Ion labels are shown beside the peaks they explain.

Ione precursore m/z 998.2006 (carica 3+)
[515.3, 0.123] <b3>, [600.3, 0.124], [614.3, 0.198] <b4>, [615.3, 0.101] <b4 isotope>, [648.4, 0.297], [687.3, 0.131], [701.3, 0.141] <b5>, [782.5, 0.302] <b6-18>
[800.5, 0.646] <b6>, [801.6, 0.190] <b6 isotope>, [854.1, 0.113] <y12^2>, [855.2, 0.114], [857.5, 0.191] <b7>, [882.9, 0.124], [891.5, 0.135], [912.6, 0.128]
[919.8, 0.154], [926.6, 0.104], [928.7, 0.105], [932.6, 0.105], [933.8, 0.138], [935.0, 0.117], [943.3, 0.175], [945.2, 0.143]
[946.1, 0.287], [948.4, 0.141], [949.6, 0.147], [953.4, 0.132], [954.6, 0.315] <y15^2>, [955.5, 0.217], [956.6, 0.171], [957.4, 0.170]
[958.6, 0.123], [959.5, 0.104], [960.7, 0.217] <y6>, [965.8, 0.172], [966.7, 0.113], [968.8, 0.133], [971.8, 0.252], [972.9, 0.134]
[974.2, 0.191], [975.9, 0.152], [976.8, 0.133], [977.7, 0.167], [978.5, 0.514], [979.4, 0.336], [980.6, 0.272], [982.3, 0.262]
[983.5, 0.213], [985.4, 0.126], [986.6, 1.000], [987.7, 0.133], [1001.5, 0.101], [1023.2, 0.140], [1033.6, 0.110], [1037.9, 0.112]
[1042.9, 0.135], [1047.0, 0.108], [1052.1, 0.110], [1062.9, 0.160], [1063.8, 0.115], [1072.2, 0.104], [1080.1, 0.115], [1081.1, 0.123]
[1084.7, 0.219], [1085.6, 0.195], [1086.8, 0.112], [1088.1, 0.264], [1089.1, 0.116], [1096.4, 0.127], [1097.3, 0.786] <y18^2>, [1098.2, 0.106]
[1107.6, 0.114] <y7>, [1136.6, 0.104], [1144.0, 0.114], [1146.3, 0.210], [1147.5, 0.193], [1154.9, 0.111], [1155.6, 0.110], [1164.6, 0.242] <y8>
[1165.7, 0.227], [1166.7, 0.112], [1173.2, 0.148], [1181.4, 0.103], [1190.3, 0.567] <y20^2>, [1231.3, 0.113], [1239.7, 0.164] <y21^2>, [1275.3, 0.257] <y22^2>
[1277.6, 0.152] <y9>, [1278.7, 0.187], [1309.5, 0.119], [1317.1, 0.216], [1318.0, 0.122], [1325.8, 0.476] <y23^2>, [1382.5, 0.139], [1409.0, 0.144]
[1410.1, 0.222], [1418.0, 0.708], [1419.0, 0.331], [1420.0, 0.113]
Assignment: (+229.16)-LTAVSVGVQ(+0.98)GSGWGWLGFNK(+229.16)EQGR
Estimated confidence: 85%
Mods: a TMT 6/10/11-plex tag on the N-terminus, deamidation on Q9 and a TMT 6/10/11-plex tag on K20; Share of listed intensity explained: 27%; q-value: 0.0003; Source protein: Superoxide dismutase [Mn], mitochondrial (Sod2, P07895); Location: 135-158; Neutral mass: 2991.580 Da; Order not fixed by the main ion series: V8-Q9, G10-G12, W13-W15, N19-R24

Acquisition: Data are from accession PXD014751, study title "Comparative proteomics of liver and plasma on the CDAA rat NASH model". Biological source: Rattus norvegicus. Proteins were cut into peptides with trypsin. The fragmentation method was CID, and the measurements were made on Orbitrap Fusion Lumos. MS2 resolution: low (0.5 m/z tolerance).